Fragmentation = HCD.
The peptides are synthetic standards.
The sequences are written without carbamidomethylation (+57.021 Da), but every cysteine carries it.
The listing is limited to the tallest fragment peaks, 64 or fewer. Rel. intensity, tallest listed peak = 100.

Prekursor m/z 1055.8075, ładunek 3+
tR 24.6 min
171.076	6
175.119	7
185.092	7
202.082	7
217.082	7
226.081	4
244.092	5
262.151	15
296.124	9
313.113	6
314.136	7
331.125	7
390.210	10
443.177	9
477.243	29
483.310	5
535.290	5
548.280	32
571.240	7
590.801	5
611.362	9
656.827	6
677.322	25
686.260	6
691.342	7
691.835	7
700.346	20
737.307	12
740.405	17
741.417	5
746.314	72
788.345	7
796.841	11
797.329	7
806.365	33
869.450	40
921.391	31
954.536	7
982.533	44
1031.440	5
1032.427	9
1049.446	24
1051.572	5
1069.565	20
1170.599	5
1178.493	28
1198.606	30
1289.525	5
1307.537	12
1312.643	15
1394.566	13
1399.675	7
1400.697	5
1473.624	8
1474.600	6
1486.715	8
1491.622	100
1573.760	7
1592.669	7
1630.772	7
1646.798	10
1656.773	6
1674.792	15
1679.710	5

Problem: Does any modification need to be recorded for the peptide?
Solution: Negative.

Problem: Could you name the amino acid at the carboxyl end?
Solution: Arginine [R].

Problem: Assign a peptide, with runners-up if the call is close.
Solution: LRVNQEELSENSSSTPSEEQDEEASQSR (99%)

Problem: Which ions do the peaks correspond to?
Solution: 1491.62 = y13 | 746.31 = y13(2+) | 982.53 = b8 | 869.45 = b7 | 806.37 = y7 | 548.28 = y5 | 921.39 = y8 | 1198.61 = b10 | 477.24 = y4 | 1178.49 = y10 | 677.32 = y6 | 1049.45 = y9 | 1069.57 = b9 | 700.35 = b12(2+) | 740.41 = b6 | 1312.64 = b11 | 1674.79 = b15 | 262.15 = y2 | 1394.57 = y12 | 1307.54 = y11 | 737.31 = y13-H2O(2+) | 796.84 = y14(2+) | 1646.80 = a15 | 390.21 = y3 | 296.12 = int(PSE-H2O) | 611.36 = b5 | 443.18 = int(PSEE) | 1032.43 = y9-NH3 | 1486.72 = b13 | 954.54 = a8 | 1592.67 = y14 | 314.14 = int(PSE) | 217.08 = int(SE) | 202.08 = int(NS) | 331.13 = int(SEN) | 571.24 = int(PSEEQ) | 691.84 = b12-NH3(2+) | 1573.76 = b14 | 691.34 = b12-H2O(2+) | 175.12 = y1 | 185.09 = int(PS) | 1399.68 = b12 | 656.83 = b11(2+) | 686.26 = int(PSEEQD) | 1474.60 = y13-NH3 | 313.11 = int(SEN-H2O) | 1656.77 = b15-H2O | 590.80 = b10-H2O(2+) | 244.09 = int(EN) | 535.29 = b9(2+) | 1031.44 = y9-H2O | 1679.71 = y15 | 1289.53 = y11-H2O | 226.08 = int(EN-H2O)

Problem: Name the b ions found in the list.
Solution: b5, b6, b7, b8, b9, b10, b11, b12, b13, b14 and b15.

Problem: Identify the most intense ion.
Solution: The ion observed at m/z 1491.622 is y13. It represents the last 13 residues (PSEEQDEEASQSR), charge 1+.

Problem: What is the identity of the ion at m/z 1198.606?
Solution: m/z 1198.606 is labelled b10, which refers to the first 10 residues (LRVNQEELSE), charge 1+.

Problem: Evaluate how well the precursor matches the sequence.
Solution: The computed m/z is 1055.8065; the error is therefore +0.9 ppm.